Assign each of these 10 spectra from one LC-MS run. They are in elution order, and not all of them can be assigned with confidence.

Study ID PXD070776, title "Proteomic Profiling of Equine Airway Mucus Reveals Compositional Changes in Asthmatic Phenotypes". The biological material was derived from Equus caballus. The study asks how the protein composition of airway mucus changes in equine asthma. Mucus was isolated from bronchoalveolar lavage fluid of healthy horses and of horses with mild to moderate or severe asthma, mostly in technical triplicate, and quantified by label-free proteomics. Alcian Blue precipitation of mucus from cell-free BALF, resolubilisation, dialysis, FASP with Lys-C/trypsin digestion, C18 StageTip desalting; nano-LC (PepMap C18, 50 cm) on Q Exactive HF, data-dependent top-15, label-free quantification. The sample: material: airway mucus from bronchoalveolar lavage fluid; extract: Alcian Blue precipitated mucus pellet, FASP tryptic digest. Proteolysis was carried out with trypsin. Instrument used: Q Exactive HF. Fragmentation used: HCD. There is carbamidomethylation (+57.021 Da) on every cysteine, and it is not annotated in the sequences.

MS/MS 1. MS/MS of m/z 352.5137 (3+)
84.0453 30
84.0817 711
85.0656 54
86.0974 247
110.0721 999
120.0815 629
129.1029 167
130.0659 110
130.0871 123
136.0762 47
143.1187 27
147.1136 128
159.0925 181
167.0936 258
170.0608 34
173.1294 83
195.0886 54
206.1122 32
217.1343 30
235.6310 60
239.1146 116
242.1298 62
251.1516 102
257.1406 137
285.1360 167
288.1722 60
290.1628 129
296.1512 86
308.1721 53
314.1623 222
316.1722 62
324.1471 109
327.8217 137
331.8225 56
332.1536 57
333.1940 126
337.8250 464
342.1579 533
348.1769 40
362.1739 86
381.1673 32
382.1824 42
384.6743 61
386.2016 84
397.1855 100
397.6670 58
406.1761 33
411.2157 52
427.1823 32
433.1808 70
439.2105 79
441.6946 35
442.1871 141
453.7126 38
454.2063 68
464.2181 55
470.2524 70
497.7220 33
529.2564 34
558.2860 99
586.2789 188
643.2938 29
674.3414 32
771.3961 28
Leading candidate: not identified
Observed mass: 1054.519 Da

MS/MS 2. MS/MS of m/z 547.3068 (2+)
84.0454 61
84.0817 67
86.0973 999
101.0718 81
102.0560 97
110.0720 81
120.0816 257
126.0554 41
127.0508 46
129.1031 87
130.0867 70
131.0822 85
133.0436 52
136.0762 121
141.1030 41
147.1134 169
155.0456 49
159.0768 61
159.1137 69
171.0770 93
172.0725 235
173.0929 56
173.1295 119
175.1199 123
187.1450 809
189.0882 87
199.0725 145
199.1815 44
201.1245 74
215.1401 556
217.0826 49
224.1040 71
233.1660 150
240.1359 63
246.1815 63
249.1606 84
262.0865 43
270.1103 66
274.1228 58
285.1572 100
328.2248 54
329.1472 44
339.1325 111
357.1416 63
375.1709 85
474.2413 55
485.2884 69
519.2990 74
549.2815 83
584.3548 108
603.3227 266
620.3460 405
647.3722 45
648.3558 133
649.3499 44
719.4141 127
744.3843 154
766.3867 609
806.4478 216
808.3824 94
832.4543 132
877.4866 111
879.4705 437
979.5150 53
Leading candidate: TLIYAN(+0.98)NKR (0.60); else TLIYANN(+0.98)KR (0.20)
Positional isomers that this scan does not fully resolve.
Observed mass: 1092.599 Da
Marked peaks (first sequence): {"imm. K-NH3": 84.0817, "imm. L/I": 86.0973, "imm. Y": 136.0762, "y1+": 175.1199, "a2+": 187.1450, "b2+": 215.1401, "b3+": 328.2248, "y5+": 603.3227, "y6+": 766.3867, "y7+": 879.4705}

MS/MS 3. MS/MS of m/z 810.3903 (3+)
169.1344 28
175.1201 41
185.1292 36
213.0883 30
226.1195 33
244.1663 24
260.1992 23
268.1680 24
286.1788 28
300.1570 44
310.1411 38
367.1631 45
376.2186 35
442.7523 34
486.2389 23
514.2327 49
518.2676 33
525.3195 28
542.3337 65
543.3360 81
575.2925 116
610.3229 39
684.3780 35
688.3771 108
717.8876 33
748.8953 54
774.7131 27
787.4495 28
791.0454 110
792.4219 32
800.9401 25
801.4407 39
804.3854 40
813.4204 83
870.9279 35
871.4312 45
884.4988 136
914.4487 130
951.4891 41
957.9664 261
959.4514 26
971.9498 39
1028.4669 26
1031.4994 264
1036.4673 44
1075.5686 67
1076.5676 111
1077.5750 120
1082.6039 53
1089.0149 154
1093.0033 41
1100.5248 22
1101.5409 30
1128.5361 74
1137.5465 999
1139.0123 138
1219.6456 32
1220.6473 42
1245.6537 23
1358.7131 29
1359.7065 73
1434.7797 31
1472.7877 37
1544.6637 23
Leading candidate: GPPDFSSDEEREPTPVLGSGAAGR as its M+1 isotope (0.99)
Explained intensity: 65% | Backbone bonds with an ion: 17 of 23 | Observed mass: 2428.149 Da (M+1 peak) | Stretches of unproven order: R11-E12, P13-T14, S19-G23
Marked peaks: {"y1+": 175.1201, "int(PD)": 213.0883, "int(PPD)": 310.1411, "b4+": 367.1631, "y10++": 442.7523, "a5+": 486.2389, "b5+": 514.2327, "y6+": 518.2676, "y7+": 575.2925, "y14++": 684.3780, "y8+": 688.3771, "y15++": 748.8953, "y9+": 787.4495, "y23+++": 791.0454, "precursor-NH3+++": 804.3854, "y16++": 813.4204, "y17++": 870.9279, "y17++ isotope": 871.4312, "y10+": 884.4988, "y18++": 914.4487, "y19++": 957.9664, "y20++": 1031.4994, "y12+": 1082.6039, "y21++": 1089.0149, "y22-H2O++": 1128.5361, "y22++": 1137.5465, "b14+": 1544.6637}

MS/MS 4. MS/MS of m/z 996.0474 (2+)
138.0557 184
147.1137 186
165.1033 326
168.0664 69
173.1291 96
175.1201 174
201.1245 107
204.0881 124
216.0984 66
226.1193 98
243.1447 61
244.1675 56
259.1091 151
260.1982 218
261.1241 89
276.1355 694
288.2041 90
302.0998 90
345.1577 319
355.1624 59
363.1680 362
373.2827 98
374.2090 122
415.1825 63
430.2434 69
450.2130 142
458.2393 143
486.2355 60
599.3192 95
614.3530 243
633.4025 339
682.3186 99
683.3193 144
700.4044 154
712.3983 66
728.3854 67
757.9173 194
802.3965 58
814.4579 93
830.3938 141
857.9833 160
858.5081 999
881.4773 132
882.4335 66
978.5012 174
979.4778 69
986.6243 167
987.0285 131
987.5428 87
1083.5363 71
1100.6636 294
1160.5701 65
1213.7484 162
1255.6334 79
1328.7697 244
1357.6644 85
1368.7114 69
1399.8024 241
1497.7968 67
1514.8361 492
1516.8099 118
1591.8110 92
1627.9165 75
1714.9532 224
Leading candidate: FQSLN(+0.98)ADINKPGAPYILK as its M+1 isotope (0.90)
Explained intensity: 70% | Backbone bonds with an ion: 13 of 17 | Observed mass: 1990.080 Da (M+1 peak) | Stretches of unproven order: F1-Q2, P11-A13, P14-Y15
Marked peaks: {"y1+": 147.1137, "int(SL-CO)": 173.1291, "int(SL)": 201.1245, "int(QS)": 216.0984, "int(PGA)": 226.1193, "int(NK)": 243.1447, "b2-NH3+": 259.1091, "y2+": 260.1982, "int(PY)": 261.1241, "b2+": 276.1355, "int(N(+0.98)AD)": 302.0998, "b3-H2O+": 345.1577, "b3+": 363.1680, "y3+": 373.2827, "int(PYI)": 374.2090, "int(LN(+0.98)AD)": 415.1825, "b4-H2O+": 458.2393, "int(PGAPY)": 486.2355, "int(PGAPYI)": 599.3192, "y5+": 633.4025, "y13++": 700.4044, "y14++": 757.9173, "y15++": 814.4579, "y16++": 857.9833, "y8+": 858.5081, "y9+": 986.6243, "precursor-NH3++": 987.0285, "y10+": 1100.6636, "y11+": 1213.7484, "y12+": 1328.7697, "b13+": 1357.6644, "y13+": 1399.8024, "y14-NH3+": 1497.7968, "y14+": 1514.8361, "y15+": 1627.9165, "y16+": 1714.9532}

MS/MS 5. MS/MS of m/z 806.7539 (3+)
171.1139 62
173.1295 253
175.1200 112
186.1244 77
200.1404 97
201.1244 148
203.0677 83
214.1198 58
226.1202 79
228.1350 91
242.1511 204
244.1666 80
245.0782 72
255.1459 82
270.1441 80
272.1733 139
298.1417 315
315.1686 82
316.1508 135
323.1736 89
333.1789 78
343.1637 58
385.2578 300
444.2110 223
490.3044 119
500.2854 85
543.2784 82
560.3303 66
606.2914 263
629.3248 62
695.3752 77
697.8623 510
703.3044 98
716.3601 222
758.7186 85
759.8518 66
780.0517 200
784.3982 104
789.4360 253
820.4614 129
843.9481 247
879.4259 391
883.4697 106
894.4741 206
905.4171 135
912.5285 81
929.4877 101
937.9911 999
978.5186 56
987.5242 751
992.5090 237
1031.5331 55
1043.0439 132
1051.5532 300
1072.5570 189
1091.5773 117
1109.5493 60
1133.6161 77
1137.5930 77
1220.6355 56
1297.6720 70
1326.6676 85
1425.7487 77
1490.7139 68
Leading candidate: DSLQVSTPLRNN(+0.98)VIYSEDLPR as its M+1 isotope (0.45); else DSLQVSTPLRN(+0.98)NVIYSEDLPR as its M+1 isotope (0.40)
Observed mass: 2417.240 Da (M+1 peak)
Marked peaks (first sequence): {"int(SL-CO)": 173.1295, "y1+": 175.1200, "int(QV-CO)": 200.1404, "int(SL)": 201.1244, "b2+": 203.0677, "int(QV)": 228.1350, "int(LQ)": 242.1511, "int(ED)": 245.0782, "y2-NH3+": 255.1459, "y2+": 272.1733, "b3-H2O+": 298.1417, "y5++": 315.1686, "b3+": 316.1508, "y3+": 385.2578, "b4+": 444.2110, "y4+": 500.2854, "b5+": 543.2784, "y5+": 629.3248, "y6+": 716.3601, "y14++": 843.9481, "y7+": 879.4259, "y15++": 894.4741, "y16++": 937.9911, "y17-H2O++": 978.5186, "y17++": 987.5242, "y8+": 992.5090, "y18-NH3++": 1043.0439, "y18++": 1051.5532, "y9+": 1091.5773, "b12+": 1326.6676, "b13+": 1425.7487}

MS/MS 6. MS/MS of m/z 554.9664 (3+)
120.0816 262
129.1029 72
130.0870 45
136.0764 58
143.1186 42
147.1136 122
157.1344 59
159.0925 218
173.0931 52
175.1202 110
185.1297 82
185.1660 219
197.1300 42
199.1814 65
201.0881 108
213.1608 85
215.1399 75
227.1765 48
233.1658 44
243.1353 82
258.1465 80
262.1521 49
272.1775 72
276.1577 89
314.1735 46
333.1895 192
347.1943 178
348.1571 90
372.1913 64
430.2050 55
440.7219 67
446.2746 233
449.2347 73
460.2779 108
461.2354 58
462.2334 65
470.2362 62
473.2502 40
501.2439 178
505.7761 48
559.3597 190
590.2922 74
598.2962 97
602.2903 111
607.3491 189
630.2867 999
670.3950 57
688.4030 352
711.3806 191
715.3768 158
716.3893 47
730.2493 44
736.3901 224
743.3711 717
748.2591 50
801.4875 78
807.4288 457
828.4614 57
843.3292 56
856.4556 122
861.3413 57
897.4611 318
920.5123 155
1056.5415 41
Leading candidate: RDTGAELLAEFLAEK (0.99)
Explained intensity: 61% | Backbone bonds with an ion: 11 of 14 | Observed mass: 1661.877 Da | Stretches of unproven order: R1-G4
Marked peaks: {"imm. F": 120.0816, "y1-H2O+": 129.1029, "y1-NH3+": 130.0870, "y1+": 147.1136, "int(LA-CO)": 157.1344, "int(AE-CO)": 173.0931, "int(LA)": 185.1297, "int(LL-CO)": 199.1814, "int(AE)": 201.0881, "int(EL-CO)": 215.1399, "int(LL)": 227.1765, "int(EL)": 243.1353, "y2-H2O+": 258.1465, "y2+": 276.1577, "int(AEL)": 314.1735, "y3+": 347.1943, "int(AEF)": 348.1571, "b7++": 372.1913, "b4+": 430.2050, "y4+": 460.2779, "a5+": 473.2502, "b5+": 501.2439, "a6+": 602.2903, "y5+": 607.3491, "b6+": 630.2867, "a7+": 715.3768, "y6+": 736.3901, "b7+": 743.3711, "y7+": 807.4288, "a8+": 828.4614, "b8+": 856.4556, "y8+": 920.5123, "b10+": 1056.5415}

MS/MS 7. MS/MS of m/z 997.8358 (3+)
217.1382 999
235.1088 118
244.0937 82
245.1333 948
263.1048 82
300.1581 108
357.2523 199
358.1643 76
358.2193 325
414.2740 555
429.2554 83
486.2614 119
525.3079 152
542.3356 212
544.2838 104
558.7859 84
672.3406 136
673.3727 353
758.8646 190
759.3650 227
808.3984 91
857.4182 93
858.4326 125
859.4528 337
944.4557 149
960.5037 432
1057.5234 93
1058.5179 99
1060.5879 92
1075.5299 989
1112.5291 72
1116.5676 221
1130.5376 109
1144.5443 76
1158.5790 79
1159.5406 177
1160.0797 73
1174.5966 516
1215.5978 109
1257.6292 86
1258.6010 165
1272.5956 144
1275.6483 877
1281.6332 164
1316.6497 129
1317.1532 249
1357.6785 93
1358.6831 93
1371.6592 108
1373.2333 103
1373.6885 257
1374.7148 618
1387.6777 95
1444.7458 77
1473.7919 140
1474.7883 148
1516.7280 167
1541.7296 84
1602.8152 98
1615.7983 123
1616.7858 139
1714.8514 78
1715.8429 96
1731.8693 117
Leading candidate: MLLADQGQSWKEEVVTVDTWMQGPLK as its M+2 isotope (0.99)
Explained intensity: 82% | Backbone bonds with an ion: 21 of 25 | Observed mass: 2990.486 Da (M+2 peak) | Stretches of unproven order: M1-L2, G7-Q8, P24-K26
Marked peaks: {"a2+": 217.1382, "int(DQ)": 244.0937, "b2+": 245.1333, "int(LAD)": 300.1581, "y3+": 357.2523, "int(EEV)": 358.1643, "b3+": 358.2193, "y4+": 414.2740, "b4+": 429.2554, "int(KEEV)": 486.2614, "y5-NH3+": 525.3079, "y5+": 542.3356, "b5+": 544.2838, "b6+": 672.3406, "y6+": 673.3727, "b13++": 758.8646, "b13++ isotope": 759.3650, "b14++": 808.3984, "b8+": 857.4182, "y7+": 859.4528, "b9+": 944.4557, "y8+": 960.5037, "y9-H2O+": 1057.5234, "y9-H2O+ isotope": 1058.5179, "y9+": 1075.5299, "b10-H2O+": 1112.5291, "b10+": 1130.5376, "y10+": 1174.5966, "b21-H2O++": 1215.5978, "y11-H2O+": 1257.6292, "y11+": 1275.6483, "y23++": 1316.6497, "y23++ isotope": 1317.1532, "y12-NH3+": 1357.6785, "y12-NH3+ isotope": 1358.6831, "y12+": 1374.7148, "b12+": 1387.6777, "y13+": 1473.7919, "y13+ isotope": 1474.7883, "b13+": 1516.7280, "y14+": 1602.8152, "b14+": 1615.7983, "b15+": 1714.8514, "b15+ isotope": 1715.8429, "y15+": 1731.8693}

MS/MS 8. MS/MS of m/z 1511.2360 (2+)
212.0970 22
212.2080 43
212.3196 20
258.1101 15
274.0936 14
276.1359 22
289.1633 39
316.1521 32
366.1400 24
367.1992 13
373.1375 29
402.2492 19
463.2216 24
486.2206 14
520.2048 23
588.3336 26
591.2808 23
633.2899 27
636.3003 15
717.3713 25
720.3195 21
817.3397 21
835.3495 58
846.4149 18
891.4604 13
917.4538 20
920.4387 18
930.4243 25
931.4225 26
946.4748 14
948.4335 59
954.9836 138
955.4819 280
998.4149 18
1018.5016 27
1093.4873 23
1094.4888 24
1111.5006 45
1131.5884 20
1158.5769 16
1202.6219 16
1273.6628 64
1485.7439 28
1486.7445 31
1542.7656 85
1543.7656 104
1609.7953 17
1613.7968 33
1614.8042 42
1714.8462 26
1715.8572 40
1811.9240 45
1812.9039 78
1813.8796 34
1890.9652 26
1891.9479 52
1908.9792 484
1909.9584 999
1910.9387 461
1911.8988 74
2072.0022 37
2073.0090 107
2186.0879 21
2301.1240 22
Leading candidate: SDLFQEDLYPPTAGPDAALTAEEWLGGR as its M+2 isotope (0.99)
Explained intensity: 40% | Backbone bonds with an ion: 21 of 27 | Observed mass: 3020.457 Da (M+2 peak) | Stretches of unproven order: S1-L3, P15-D16, G26-R28
Marked peaks: {"int(DAA)": 258.1101, "y3+": 289.1633, "b3+": 316.1521, "int(PPTA)": 367.1992, "int(QED)": 373.1375, "y4+": 402.2492, "b4+": 463.2216, "int(QEDL)": 486.2206, "int(FQED)": 520.2048, "y5+": 588.3336, "b5+": 591.2808, "y6+": 717.3713, "b6+": 720.3195, "b7-H2O+": 817.3397, "b7+": 835.3495, "y7+": 846.4149, "y8+": 917.4538, "a8+": 920.4387, "b8-H2O+": 930.4243, "b8-H2O+ isotope": 931.4225, "y19-NH3++": 946.4748, "b8+": 948.4335, "y19++": 954.9836, "y19++ isotope": 955.4819, "y9+": 1018.5016, "b9-H2O+": 1093.4873, "b9-H2O+ isotope": 1094.4888, "b9+": 1111.5006, "y10+": 1131.5884, "y11+": 1202.6219, "y12+": 1273.6628, "y14+": 1485.7439, "y14+ isotope": 1486.7445, "y15+": 1542.7656, "y15+ isotope": 1543.7656, "y16+": 1613.7968, "y16+ isotope": 1614.8042, "y17+": 1714.8462, "y17+ isotope": 1715.8572, "y20+": 2072.0022, "y20+ isotope": 2073.0090}

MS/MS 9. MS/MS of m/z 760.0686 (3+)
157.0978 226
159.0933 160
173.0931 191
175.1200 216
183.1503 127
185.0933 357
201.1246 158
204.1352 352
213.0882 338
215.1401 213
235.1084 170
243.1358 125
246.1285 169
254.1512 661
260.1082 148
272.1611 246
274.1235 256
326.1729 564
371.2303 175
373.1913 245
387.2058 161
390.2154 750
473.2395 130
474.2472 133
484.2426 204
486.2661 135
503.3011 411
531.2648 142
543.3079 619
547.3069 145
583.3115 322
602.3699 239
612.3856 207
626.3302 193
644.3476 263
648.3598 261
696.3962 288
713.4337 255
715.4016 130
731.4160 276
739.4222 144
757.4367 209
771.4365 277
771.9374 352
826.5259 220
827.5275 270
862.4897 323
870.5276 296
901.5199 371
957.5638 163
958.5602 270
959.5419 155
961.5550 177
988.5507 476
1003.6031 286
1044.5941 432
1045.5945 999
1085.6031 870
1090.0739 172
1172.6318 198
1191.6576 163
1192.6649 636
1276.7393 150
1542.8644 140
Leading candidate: unassigned
Observed mass: 2277.184 Da

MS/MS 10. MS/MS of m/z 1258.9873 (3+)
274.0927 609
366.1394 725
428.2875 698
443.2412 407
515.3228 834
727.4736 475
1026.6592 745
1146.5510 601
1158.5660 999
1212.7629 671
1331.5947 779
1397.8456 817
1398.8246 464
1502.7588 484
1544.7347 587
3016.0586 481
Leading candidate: WVQENIANFGGDPGSVTIFGQ(+0.98)SAGGASVSVLVLSPLAK as its M+1 isotope (0.25); else WVQENIANFGGDPGSVTIFGQSAGGASVSVLVLSPLAK as its M+2 isotope (0.15); else WVQEN(+0.98)IANFGGDPGSVTIFGQSAGGASVSVLVLSPLAK as its M+1 isotope (0.10); else WVQENIAN(+0.98)FGGDPGSVTIFGQSAGGASVSVLVLSPLAK as its M+1 isotope (0.05)
The extra dalton could be deamidation or an isotope peak.
Observed mass: 3773.940 Da (M+1 peak)
Marked peaks (first sequence): {"y4+": 428.2875, "y5+": 515.3228, "y7+": 727.4736, "y10+": 1026.6592, "y12+": 1212.7629, "b12+": 1331.5947, "y15+": 1397.8456}